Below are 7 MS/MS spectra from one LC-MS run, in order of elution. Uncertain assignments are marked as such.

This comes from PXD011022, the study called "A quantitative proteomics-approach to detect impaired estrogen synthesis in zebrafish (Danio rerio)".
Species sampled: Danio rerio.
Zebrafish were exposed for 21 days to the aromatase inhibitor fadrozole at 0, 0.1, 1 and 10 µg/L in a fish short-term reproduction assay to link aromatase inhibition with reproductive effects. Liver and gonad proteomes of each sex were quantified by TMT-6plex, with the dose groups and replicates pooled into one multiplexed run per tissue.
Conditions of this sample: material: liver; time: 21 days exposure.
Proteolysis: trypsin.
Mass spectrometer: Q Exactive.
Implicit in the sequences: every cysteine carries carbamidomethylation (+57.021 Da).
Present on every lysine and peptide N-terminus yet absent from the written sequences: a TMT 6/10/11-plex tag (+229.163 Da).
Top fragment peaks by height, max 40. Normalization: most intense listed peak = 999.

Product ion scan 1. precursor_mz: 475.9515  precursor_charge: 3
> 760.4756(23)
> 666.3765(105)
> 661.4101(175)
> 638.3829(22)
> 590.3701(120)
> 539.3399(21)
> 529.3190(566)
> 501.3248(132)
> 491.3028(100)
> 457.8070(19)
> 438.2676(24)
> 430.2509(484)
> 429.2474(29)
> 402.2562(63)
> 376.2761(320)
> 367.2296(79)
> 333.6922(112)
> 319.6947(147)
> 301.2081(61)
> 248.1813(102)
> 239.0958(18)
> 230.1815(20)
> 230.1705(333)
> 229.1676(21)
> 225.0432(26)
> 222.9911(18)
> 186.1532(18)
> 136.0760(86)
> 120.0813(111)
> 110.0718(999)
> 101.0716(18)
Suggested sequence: AEVHVAVDK, very strong, 99%
Marked peaks: 110.0718 = imm(H), 230.1705 = whole tag, 301.2081 = b1, 333.6922 = b4^2+, 376.2761 = y1, 402.2562 = a2, 430.2509 = b2, 491.3028 = y2, 501.3248 = a3, 529.3190 = b3, 590.3701 = y3, 638.3829 = a4, 661.4101 = y4, 666.3765 = b4, 760.4756 = y5

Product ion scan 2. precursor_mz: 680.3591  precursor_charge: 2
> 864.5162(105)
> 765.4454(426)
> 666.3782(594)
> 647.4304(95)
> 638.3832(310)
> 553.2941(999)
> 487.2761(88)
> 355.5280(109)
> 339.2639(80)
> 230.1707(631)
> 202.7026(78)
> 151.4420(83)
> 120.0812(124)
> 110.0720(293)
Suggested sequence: HGEIVVNESF, weak, 55%
Marked peaks: 110.0720 = imm(H), 120.0812 = imm(F), 230.1707 = whole tag, 553.2941 = b3, 638.3832 = a4, 666.3782 = b4, 765.4454 = b5, 864.5162 = b6

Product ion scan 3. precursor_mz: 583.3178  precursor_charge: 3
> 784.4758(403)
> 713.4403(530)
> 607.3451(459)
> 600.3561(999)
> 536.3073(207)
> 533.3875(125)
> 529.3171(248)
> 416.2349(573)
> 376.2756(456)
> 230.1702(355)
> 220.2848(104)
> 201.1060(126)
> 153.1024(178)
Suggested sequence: ADIALAPMEACK, very strong, 99%
Marked peaks: 230.1702 = whole tag, 376.2756 = y1, 416.2349 = b2, 529.3171 = b3, 536.3073 = y2, 600.3561 = b4, 607.3451 = y3, 713.4403 = b5, 784.4758 = b6

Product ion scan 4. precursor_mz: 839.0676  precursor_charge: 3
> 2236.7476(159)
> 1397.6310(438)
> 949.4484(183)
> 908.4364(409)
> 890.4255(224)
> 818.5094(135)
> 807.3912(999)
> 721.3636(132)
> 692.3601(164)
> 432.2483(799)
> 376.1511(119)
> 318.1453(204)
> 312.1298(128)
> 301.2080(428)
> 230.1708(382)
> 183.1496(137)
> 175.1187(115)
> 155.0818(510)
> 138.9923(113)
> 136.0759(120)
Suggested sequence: AMPYDTPIPGYMNNTVNTMR, strong, 90%
Marked peaks: 136.0759 = imm(Y), 155.0818 = int. PG, 175.1187 = y1, 230.1708 = whole tag, 301.2080 = b1, 318.1453 = int. PGY, 376.1511 = int. PYD, 432.2483 = b2, 692.3601 = b4, 721.3636 = y6, 807.3912 = b5, 890.4255 = b6-H2O, 908.4364 = b6, 949.4484 = y8, 1397.6310 = y12

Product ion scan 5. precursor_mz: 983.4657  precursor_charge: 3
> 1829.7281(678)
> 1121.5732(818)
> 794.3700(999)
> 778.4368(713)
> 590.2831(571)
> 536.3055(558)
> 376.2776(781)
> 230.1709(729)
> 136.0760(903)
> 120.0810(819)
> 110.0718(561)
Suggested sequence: CEAFGFNTYVVDGHDVEELCK picked at isotope +1, moderate, 80% / CEAFGFN[+0.9840]TYVVDGHDVEELCK, very weak, 10%
Either deamidation, or the instrument picked a heavier isotope.
Marked peaks for the leading candidate: 110.0718 = imm(H), 120.0810 = imm(F), 136.0760 = imm(Y), 230.1709 = whole tag, 376.2776 = y1, 536.3055 = y2, 590.2831 = b3, 778.4368 = y4, 794.3700 = b5, 1121.5732 = y7

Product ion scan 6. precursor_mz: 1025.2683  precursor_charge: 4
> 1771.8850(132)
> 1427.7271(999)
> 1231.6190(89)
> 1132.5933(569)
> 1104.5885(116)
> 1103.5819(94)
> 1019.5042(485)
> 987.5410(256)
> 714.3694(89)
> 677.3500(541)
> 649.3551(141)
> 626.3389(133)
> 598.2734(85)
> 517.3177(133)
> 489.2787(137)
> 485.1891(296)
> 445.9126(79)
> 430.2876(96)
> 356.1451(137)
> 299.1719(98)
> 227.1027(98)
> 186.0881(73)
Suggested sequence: SISCPSTGLPEEELAQIGQVASSVPVEDFTIHGGLSR picked at isotope +1, strong, 90%
Marked peaks: 186.0881 = int. GQ, 227.1027 = int. PE, 299.1719 = int. QIG, 356.1451 = int. PEE, 430.2876 = b2, 485.1891 = int. PEEE, 489.2787 = y5, 517.3177 = b3, 598.2734 = int. PEEEL, 626.3389 = y6, 649.3551 = a4, 677.3500 = b4, 714.3694 = y13^2+, 987.5410 = y9, 1019.5042 = b8, 1104.5885 = a9, 1132.5933 = b9, 1231.6190 = y11, 1427.7271 = y13, 1771.8850 = y17

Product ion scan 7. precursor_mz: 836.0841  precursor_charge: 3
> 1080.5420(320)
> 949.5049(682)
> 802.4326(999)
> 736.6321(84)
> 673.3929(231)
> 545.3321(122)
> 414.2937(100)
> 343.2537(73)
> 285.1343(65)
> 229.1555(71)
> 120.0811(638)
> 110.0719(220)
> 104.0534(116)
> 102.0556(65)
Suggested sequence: LAMQEFMILPVGAQNFHEAM, strong, 90%
Marked peaks: 102.0556 = imm(E), 104.0534 = imm(M), 110.0719 = imm(H), 120.0811 = imm(F), 285.1343 = int. FH, 343.2537 = b1, 414.2937 = b2, 545.3321 = b3, 673.3929 = b4, 802.4326 = b5, 949.5049 = b6, 1080.5420 = b7